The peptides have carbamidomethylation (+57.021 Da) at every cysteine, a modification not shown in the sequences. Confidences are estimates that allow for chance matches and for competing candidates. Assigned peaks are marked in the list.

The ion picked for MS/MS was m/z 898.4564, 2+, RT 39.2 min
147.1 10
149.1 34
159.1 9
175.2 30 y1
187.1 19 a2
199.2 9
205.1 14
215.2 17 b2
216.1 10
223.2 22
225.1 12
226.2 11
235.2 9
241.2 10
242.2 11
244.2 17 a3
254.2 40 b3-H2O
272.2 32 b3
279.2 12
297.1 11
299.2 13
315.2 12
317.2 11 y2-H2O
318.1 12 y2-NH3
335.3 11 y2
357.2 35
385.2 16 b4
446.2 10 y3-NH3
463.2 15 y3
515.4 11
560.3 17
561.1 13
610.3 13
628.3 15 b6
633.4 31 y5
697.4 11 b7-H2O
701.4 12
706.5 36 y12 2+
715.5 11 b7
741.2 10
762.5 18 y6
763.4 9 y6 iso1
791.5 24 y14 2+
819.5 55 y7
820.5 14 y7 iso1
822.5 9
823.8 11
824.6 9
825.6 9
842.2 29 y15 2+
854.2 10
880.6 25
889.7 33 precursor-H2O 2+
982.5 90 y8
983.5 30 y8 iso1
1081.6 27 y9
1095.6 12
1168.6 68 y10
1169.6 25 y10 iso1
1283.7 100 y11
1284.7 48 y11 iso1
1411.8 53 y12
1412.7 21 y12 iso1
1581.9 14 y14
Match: ITGLKDSVYGEGLQCR, probability 0.99
Chemical formula: C76H126N22O26S; Monoisotopic mass: 1794.8934 Da; Precursor error: +2.7 ppm; Explained intensity: 71%; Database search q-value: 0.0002; Organism: Trypanosoma brucei; Neutral mass: 1794.898 Da; Order not shown by the fragments: G12-L13

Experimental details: The sample is from Trypanosoma brucei. Sample details: strain: procyclic form 29-13; material: mitochondrial extract; extract: streptavidin pulldown of biotinylated proteins; genotype: RESC8-TurboID, RESC14 RNAi. Digestion protease: trypsin. The measurements used Orbitrap Fusion Lumos as the mass spectrometer and HCD for fragmentation. MS2 resolution: low (0.5 m/z tolerance).